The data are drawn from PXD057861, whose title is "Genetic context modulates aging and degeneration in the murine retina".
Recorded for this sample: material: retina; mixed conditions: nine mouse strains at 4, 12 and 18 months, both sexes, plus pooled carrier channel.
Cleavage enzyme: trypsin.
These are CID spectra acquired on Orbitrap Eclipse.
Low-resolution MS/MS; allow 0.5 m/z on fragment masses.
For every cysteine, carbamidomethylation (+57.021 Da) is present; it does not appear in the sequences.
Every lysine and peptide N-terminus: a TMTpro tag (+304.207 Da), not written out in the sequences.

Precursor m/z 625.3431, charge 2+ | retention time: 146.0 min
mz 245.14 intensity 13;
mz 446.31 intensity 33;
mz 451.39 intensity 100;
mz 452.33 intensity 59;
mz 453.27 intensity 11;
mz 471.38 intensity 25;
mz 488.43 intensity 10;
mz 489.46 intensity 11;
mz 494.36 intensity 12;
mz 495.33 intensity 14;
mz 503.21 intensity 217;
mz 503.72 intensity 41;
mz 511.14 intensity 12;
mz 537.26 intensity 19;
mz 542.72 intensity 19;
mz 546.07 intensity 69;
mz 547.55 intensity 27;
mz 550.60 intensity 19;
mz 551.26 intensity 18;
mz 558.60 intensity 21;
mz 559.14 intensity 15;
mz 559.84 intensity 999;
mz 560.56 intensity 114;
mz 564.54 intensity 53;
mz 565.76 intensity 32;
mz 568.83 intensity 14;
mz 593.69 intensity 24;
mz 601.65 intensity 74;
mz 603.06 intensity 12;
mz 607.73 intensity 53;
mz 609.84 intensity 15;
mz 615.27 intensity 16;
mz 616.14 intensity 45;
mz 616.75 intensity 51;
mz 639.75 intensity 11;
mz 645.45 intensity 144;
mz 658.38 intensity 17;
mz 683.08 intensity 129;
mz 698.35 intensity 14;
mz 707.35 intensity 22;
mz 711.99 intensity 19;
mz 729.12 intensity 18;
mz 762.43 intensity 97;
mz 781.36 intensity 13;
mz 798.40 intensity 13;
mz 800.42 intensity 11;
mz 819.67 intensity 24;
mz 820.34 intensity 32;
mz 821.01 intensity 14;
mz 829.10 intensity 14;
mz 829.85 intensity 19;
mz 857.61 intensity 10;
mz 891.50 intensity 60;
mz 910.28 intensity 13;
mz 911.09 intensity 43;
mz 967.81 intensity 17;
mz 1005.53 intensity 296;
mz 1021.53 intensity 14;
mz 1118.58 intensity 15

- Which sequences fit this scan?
  FYFENLL
Certainty: firm

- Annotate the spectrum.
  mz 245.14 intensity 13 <unassigned>;
mz 446.31 intensity 33 <unassigned>;
mz 451.39 intensity 100 <unassigned>;
mz 452.33 intensity 59 <unassigned>;
mz 453.27 intensity 11 <unassigned>;
mz 471.38 intensity 25 <y4-NH3>;
mz 488.43 intensity 10 <unassigned>;
mz 489.46 intensity 11 <unassigned>;
mz 494.36 intensity 12 <unassigned>;
mz 495.33 intensity 14 <unassigned>;
mz 503.21 intensity 217 <unassigned>;
mz 503.72 intensity 41 <unassigned>;
mz 511.14 intensity 12 <unassigned>;
mz 537.26 intensity 19 <unassigned>;
mz 542.72 intensity 19 <unassigned>;
mz 546.07 intensity 69 <unassigned>;
mz 547.55 intensity 27 <unassigned>;
mz 550.60 intensity 19 <unassigned>;
mz 551.26 intensity 18 <unassigned>;
mz 558.60 intensity 21 <unassigned>;
mz 559.14 intensity 15 <unassigned>;
mz 559.84 intensity 999 <unassigned>;
mz 560.56 intensity 114 <unassigned>;
mz 564.54 intensity 53 <unassigned>;
mz 565.76 intensity 32 <unassigned>;
mz 568.83 intensity 14 <unassigned>;
mz 593.69 intensity 24 <unassigned>;
mz 601.65 intensity 74 <unassigned>;
mz 603.06 intensity 12 <unassigned>;
mz 607.73 intensity 53 <unassigned>;
mz 609.84 intensity 15 <unassigned>;
mz 615.27 intensity 16 <unassigned>;
mz 616.14 intensity 45 <unassigned>;
mz 616.75 intensity 51 <unassigned>;
mz 639.75 intensity 11 <unassigned>;
mz 645.45 intensity 144 <unassigned>;
mz 658.38 intensity 17 <unassigned>;
mz 683.08 intensity 129 <unassigned>;
mz 698.35 intensity 14 <unassigned>;
mz 707.35 intensity 22 <unassigned>;
mz 711.99 intensity 19 <unassigned>;
mz 729.12 intensity 18 <unassigned>;
mz 762.43 intensity 97 <b3>;
mz 781.36 intensity 13 <unassigned>;
mz 798.40 intensity 13 <unassigned>;
mz 800.42 intensity 11 <unassigned>;
mz 819.67 intensity 24 <unassigned>;
mz 820.34 intensity 32 <unassigned>;
mz 821.01 intensity 14 <unassigned>;
mz 829.10 intensity 14 <unassigned>;
mz 829.85 intensity 19 <unassigned>;
mz 857.61 intensity 10 <unassigned>;
mz 891.50 intensity 60 <b4>;
mz 910.28 intensity 13 <unassigned>;
mz 911.09 intensity 43 <unassigned>;
mz 967.81 intensity 17 <unassigned>;
mz 1005.53 intensity 296 <b5>;
mz 1021.53 intensity 14 <unassigned>;
mz 1118.58 intensity 15 <unassigned>

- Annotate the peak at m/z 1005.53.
  m/z 1005.53 corresponds to b5, i.e. the first 5 residues (FYFEN), charge 1+.